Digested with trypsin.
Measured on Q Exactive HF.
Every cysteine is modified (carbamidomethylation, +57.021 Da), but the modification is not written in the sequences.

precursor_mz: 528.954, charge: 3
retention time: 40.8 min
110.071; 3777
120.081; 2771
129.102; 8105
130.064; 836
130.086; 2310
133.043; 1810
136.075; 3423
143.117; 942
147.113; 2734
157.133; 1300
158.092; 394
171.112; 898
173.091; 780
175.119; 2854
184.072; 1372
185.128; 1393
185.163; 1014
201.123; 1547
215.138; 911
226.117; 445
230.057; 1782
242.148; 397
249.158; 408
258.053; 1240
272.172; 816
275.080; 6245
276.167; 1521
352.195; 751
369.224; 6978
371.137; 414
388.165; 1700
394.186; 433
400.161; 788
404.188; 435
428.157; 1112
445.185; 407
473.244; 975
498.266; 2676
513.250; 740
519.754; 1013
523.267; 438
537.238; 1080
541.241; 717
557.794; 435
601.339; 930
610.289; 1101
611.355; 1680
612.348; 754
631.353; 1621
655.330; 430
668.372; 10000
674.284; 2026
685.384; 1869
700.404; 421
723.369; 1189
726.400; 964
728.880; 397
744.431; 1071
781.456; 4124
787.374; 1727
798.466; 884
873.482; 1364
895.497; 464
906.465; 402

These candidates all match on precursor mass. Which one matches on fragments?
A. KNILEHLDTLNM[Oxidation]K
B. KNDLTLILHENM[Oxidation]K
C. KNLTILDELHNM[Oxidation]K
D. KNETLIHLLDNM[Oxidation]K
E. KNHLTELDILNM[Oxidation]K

Answer: B (KNDLTLILHENM[Oxidation]K).

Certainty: confident, 99%
Peak labels: H immonium at 110.07, y1-H2O at 129.10, y1-NH3 at 130.09, y1 at 147.11, b2-NH3 at 226.12, y6²⁺ at 394.19, y8-H2O²⁺ at 498.27, precursor-NH3³⁺ at 523.27, y4 at 537.24, y9²⁺ at 557.79, y5-CH4SO at 610.29, b6-NH3 at 668.37, y5 at 674.28, b6 at 685.38, y12²⁺ at 728.88, b7-NH3 at 781.46, y6 at 787.37, b7 at 798.47